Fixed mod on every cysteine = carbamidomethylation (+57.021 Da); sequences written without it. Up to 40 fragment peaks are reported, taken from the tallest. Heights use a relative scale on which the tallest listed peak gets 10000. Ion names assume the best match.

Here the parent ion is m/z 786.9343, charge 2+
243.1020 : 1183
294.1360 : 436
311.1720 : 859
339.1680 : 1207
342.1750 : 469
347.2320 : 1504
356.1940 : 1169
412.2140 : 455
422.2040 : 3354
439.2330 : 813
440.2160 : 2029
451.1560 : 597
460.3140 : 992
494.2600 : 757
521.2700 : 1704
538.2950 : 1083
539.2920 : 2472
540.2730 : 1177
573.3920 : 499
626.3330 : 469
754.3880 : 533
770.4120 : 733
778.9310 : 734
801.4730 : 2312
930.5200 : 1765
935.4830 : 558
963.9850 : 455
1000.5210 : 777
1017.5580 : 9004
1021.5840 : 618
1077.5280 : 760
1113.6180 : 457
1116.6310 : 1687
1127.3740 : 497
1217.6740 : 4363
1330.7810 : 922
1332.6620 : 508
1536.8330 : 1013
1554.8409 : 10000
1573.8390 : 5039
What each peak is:
| m/z | ion |
|---|---|
| 347.23 | y3 |
| 460.31 | y4 |
| 573.39 | y5 |
| 801.47 | y7 |
| 930.52 | y8 |
| 1017.56 | y9 |
| 1116.63 | y10 |
| 1217.67 | y11 |
| 1330.78 | y12 |
| 356.19 | b3 |
| 1000.52 | y9-NH3 |
| 339.17 | b3-NH3 |
| 439.23 | b4-H2O |
| 440.22 | b4-NH3 |
| 538.30 | b5-H2O |
| 539.29 | b5-NH3 |
| 754.39 | b7-H2O |
| 342.18 | NNL internal |
Candidates, best first:
1. QNITVSENNLLISK - very strong
Monoisotopic mass: 1571.8519 Da; Precursor error: +1.4 ppm; Intensity explained: 51%; Bond coverage: 9 of 13; Residues whose order the peaks leave open: Q1-N2, I12-K14

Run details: Species: Flavobacterium johnsoniae. Proteins were subjected to digestion with trypsin. Instrument for these spectra: timsTOF Pro.